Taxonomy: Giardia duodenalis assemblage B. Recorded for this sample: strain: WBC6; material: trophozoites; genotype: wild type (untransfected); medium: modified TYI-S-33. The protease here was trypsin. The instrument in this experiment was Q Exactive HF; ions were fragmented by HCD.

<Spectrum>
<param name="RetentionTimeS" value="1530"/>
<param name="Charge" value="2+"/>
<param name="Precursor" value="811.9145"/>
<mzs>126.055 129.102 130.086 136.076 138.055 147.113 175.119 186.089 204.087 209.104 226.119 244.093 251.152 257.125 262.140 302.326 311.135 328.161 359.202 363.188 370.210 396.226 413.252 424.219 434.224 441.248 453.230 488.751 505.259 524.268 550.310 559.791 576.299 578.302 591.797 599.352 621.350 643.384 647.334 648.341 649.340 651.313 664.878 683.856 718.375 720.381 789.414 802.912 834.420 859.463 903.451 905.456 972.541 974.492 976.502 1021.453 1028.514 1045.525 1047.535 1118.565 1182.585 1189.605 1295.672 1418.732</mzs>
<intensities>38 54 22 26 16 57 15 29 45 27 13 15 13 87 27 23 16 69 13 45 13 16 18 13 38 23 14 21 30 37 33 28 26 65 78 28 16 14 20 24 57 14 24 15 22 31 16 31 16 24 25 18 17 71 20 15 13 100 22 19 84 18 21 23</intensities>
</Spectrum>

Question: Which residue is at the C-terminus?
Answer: Lysine, K.

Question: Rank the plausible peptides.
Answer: ANAALHAANAAAAAATDK - near certain

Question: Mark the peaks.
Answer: 147.113 y1; 262.140 y2; 363.188 y3; 434.224 y4; 505.259 y5; 576.299 y6; 647.334 y7; 718.375 y8; 789.414 y9; 903.451 y10; 974.492 y11; 1045.525 y12; 1182.585 y13; 591.797 y13++; 1295.672 y14; 648.341 y14++; 683.856 y15++; 186.089 b2; 257.125 b3; 328.161 b4; 441.248 b5; 578.302 b6; 649.340 b7; 720.381 b8; 834.420 b9; 905.456 b10; 453.230 b10++; 976.502 b11; 488.751 b11++; 1047.535 b12; 524.268 b12++; 1118.565 b13; 559.791 b13++; 1189.605 b14; 129.102 y1-H2O; 130.086 y1-NH3; 1028.514 y12-NH3; 311.135 b4-NH3; 424.219 b5-NH3; 413.252 a5; 550.310 a6; 621.350 a7; 802.912 p-H2O++; 209.104 internal-HA; 251.152 internal-LH; 370.210 internal-NAAL

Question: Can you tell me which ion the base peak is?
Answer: You are looking at y12 at m/z 1045.525, which corresponds to the last 12 residues (AANAAAAAATDK), charge 1+.